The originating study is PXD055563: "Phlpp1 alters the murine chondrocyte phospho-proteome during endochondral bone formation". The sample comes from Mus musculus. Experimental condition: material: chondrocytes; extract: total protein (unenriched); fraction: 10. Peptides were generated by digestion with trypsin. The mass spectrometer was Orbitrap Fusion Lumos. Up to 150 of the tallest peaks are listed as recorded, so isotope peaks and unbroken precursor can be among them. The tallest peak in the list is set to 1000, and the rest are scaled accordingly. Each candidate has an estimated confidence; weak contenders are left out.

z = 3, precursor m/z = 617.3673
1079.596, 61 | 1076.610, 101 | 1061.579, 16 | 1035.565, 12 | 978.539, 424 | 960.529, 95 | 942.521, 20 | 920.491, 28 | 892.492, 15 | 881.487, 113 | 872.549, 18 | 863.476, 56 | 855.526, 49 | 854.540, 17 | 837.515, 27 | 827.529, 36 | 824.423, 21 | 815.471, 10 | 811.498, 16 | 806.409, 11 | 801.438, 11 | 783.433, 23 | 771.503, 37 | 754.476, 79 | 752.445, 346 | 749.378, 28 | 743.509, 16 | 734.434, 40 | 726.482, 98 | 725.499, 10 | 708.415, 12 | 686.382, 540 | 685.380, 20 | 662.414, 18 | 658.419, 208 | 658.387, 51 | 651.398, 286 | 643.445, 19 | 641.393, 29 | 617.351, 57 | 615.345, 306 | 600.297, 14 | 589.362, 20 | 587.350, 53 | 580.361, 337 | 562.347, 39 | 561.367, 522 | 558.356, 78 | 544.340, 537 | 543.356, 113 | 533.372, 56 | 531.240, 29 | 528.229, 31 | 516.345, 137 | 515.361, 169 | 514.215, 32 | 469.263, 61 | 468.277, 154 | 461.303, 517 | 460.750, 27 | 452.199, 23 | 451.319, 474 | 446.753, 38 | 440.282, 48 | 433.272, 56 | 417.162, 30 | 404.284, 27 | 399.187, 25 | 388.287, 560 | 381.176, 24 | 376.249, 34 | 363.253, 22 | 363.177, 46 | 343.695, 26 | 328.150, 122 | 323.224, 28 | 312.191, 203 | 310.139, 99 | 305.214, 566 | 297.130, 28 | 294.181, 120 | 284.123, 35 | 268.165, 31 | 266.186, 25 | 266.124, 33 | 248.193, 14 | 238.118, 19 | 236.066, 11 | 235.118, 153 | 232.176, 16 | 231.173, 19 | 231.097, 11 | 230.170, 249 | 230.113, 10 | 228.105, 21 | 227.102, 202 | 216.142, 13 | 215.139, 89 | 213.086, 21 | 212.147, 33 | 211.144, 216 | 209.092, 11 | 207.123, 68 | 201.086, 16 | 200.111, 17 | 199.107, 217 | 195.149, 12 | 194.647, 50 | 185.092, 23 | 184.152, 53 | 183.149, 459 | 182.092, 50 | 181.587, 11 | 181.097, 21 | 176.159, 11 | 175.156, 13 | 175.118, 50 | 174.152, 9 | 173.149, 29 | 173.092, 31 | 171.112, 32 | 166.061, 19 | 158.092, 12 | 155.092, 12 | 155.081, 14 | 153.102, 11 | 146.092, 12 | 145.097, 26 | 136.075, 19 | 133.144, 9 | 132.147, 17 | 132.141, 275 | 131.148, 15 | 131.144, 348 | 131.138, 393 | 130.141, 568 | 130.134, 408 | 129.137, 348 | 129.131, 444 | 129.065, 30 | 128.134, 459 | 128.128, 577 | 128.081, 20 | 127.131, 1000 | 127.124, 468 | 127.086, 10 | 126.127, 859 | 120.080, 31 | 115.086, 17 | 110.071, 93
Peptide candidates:
1. QK[TMTpro]PITPETAEK[TMTpro], 0.99
PTMs: a TMTpro tag on K2 and a TMTpro tag on K11
Intensity explained: 64%
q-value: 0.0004
Organism: Mus musculus
Observed mass: 1849.080 Da
Ions assigned: 451.319 y1, 580.361 y2, 651.398 y3, 752.445 y4, 881.487 y5, 978.539 y6, 1079.596 y7, 561.367 b2, 658.419 b3, 771.503 b4, 872.549 b5, 562.347 y2-H2O, 734.434 y4-H2O, 863.476 y5-H2O, 960.529 y6-H2O, 1061.579 y7-H2O, 543.356 b2-H2O, 544.340 b2-NH3, 641.393 b3-NH3, 754.476 b4-NH3, 854.540 b5-H2O, 855.526 b5-NH3, 533.372 a2, 743.509 a4, 294.181 PIT-H2O internal, 310.139 TPE-H2O internal, 312.191 PIT internal, 328.150 TPE internal, 399.187 PETA internal, 528.229 PETAE internal, 643.445 K[TMTpro]PI internal, 305.214 whole tag, 126.127 reporter ion, 127.124 reporter ion, 127.131 reporter ion, 128.128 reporter ion, 128.134 reporter ion, 129.131 reporter ion, 129.137 reporter ion, 130.134 reporter ion, 130.141 reporter ion, 131.138 reporter ion, 131.144 reporter ion, 131.148 reporter ion, 132.141 reporter ion, 132.147 reporter ion, 133.144 reporter ion